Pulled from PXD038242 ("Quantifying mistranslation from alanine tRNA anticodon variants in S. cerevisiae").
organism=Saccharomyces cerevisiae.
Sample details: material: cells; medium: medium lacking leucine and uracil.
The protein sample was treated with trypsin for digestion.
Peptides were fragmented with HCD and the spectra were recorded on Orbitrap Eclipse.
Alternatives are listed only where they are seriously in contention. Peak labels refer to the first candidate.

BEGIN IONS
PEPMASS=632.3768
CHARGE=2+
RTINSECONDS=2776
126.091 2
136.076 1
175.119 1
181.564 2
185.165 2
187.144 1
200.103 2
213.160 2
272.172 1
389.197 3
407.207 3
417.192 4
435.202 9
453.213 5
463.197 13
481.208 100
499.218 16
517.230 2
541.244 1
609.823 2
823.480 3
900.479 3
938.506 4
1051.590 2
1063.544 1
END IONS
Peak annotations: 175.119 y1 +R, 272.172 y2 +P, 823.480 y8, 938.506 y9 +D, 1051.590 y10 +I, 213.160 b2 +VL, 185.165 a2, 126.091 imm. K(ac)-17
Match: VLIDGPK(+42.01)AGVPR, probability 0.90
Theoretical neutral mass: 1262.7347 Da; Mass error: +3.5 ppm; Cleavages seen: 5 of 11; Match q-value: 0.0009